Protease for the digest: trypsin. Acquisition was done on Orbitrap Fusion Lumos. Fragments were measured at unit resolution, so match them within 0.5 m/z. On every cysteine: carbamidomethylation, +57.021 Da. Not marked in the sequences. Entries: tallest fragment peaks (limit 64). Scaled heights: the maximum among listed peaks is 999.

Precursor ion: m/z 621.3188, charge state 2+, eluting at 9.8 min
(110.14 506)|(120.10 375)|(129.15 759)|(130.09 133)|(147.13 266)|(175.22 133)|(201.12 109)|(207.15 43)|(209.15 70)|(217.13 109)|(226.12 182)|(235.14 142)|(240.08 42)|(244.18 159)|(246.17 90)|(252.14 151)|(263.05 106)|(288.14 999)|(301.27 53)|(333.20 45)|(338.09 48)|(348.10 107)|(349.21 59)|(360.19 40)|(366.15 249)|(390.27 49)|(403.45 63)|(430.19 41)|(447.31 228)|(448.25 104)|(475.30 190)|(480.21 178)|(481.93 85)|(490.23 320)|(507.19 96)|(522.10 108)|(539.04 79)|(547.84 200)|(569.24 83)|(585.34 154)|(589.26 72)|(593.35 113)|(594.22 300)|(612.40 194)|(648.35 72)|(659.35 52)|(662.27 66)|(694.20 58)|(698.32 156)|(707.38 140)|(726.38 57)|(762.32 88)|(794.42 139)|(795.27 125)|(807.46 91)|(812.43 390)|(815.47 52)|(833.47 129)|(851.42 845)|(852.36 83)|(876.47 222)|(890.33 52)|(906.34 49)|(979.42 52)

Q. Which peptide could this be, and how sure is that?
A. DLHNLM(ox)VDLR
Confidence: very high, 99%

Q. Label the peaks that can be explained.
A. 110.14 (H immonium), 175.22 (y1), 201.12 (a2), 288.14 (y2), 338.09 (a3), 348.10 (b3-H2O), 366.15 (b3), 480.21 (b4), 507.19 (y8++), 593.35 (b5), 612.40 (precursor-H2O++), 762.32 (y6), 876.47 (y7)

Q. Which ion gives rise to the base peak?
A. m/z 288.14 represents y2, namely the last 2 residues (LR), charge 1+.

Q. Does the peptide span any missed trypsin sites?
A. No missed cleavages.

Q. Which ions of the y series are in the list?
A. y1, y2, y6, y7 and y8.

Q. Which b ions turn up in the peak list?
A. b3, b4 and b5.